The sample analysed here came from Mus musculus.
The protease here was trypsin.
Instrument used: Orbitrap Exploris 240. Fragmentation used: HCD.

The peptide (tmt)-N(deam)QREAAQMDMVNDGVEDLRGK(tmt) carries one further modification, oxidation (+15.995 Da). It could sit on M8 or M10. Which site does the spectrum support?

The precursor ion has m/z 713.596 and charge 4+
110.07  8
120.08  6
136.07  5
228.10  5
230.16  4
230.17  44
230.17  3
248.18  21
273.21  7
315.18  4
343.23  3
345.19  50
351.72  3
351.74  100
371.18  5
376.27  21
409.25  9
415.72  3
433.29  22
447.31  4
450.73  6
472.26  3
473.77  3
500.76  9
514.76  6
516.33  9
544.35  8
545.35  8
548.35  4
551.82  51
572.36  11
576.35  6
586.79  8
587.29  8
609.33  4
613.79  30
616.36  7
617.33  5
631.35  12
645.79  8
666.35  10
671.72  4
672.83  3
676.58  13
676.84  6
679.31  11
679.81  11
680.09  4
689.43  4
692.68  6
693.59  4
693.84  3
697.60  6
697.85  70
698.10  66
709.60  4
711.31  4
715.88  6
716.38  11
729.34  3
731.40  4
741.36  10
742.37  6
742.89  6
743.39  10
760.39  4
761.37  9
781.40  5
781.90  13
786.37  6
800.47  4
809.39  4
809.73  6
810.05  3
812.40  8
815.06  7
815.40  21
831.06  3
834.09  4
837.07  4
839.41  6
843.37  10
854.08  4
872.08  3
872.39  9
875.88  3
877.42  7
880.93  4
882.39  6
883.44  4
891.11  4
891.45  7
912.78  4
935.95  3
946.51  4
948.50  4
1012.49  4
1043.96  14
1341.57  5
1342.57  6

Ion(s) b9++ at 645.79 and y12++ at 781.40: match for M8, no match for M10. site: M8 | peptide: (tmt)-N(deam)QREAAQM(ox)DMVNDGVEDLRGK(tmt).

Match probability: 95%
Marked peaks: y1 (376.27), y2 (433.29), y4++ (351.74), y5++ (409.25), y6++ (473.77), y8++ (551.82), y9++ (609.33), y10++ (666.35), y11++ (715.88), y12++ (781.40), b1 (345.19), b3++ (315.18), b6++ (450.73), b7++ (514.76), b9++ (645.79), b10++ (711.31), y3-NH3 (572.36), y4-NH3++ (343.23), y5-NH3 (800.47), b4-NH3 (741.36), b4-NH3++ (371.18), b5-NH3 (812.40), b6-NH3 (883.44), p-CH4SO++++ (697.60), tag ion (230.17)